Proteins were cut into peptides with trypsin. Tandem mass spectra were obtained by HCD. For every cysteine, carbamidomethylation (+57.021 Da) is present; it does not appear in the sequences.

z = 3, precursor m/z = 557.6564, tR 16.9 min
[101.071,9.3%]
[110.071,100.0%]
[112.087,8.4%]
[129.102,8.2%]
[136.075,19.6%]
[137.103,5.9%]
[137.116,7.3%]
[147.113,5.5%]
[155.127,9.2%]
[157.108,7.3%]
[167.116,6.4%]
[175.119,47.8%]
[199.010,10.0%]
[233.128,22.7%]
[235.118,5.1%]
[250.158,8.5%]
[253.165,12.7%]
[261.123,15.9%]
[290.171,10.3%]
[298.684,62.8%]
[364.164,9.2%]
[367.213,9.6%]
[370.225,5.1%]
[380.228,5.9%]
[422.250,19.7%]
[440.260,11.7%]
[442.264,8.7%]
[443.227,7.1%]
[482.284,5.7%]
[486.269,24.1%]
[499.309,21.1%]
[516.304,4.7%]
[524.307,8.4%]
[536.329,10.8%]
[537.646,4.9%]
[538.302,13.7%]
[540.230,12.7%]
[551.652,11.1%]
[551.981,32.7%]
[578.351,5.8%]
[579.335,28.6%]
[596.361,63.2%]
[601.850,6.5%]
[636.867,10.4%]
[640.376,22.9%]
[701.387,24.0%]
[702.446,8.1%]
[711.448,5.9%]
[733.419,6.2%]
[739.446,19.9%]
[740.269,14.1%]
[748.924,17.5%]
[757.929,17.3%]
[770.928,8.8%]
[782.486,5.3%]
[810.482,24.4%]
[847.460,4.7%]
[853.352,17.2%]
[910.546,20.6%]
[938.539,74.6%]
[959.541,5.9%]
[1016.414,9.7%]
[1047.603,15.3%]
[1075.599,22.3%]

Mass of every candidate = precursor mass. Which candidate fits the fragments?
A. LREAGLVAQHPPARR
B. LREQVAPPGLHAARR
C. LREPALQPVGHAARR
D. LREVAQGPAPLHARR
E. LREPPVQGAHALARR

(A)
How many b and y ions match? 17 for A, 4 for B, 4 for C, 4 for D and 4 for E.

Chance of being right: 99%
Labelled peaks:
175.119: y1
499.309: y4
250.158: y4^2
596.361: y5
298.684: y5^2
733.419: y6
367.213: y6^2
636.867: y12^2
701.387: y13^2
640.376: b6
739.446: b7
370.225: b7^2
810.482: b8
938.539: b9
1075.599: b10
538.302: b10^2
748.924: b14^2
157.108: y1-H2O
482.284: y4-NH3
579.335: y5-NH3
290.171: y5-NH3^2
770.928: y14-NH3^2
253.165: b2-NH3
711.448: a7
782.486: a8
910.546: a9
1047.603: a10
551.652: precursor-H2O^3
551.981: precursor-NH3^3
235.118: HP internal
422.250: PPAR internal
101.071: Imm-Q
110.071: Imm-H
112.087: Imm-R-NH3